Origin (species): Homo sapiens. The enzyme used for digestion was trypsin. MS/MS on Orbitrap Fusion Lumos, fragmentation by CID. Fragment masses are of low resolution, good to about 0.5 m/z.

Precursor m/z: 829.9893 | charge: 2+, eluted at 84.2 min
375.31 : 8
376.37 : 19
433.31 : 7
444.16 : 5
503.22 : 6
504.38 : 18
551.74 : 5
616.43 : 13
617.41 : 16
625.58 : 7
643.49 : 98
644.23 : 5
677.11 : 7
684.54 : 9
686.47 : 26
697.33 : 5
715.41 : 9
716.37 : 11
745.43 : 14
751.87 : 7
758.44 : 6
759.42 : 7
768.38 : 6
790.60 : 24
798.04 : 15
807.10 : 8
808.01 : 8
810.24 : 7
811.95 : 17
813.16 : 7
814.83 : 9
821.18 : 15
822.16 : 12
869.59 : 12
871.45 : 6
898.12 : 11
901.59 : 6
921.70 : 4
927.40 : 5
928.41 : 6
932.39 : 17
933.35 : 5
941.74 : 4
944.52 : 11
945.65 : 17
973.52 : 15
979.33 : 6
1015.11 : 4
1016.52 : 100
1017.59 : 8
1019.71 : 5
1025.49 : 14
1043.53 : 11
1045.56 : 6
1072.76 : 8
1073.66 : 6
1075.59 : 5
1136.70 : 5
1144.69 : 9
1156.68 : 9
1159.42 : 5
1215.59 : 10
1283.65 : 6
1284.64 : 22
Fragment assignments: 376.37 y1; 433.31 y2; 643.49 y4; 758.44 y5; 973.52 y7; 1215.59 y9; 686.47 b4; 901.59 b6; 1016.52 b7; 1283.65 b10; 869.59 y6-NH3; 745.43 a5; 821.18 prec-H2O²⁺; 1017.59 b7+i
Candidate peptides:
1) (tmt)-TILESQDPLGK(tmt): 0.99
Mods: a TMT 6/10/11-plex tag on the N-terminus and a TMT 6/10/11-plex tag on K11; Molecular formula: C68[13C]8H129N15[15N]2O23; Theoretical neutral mass: 1657.9656 Da; Mass error: -1.0 ppm; Share of listed intensity explained: 43%; Source protein: tRNA pseudouridine synthase-like 1 (PUSL1, Q8N0Z8); Species: Homo sapiens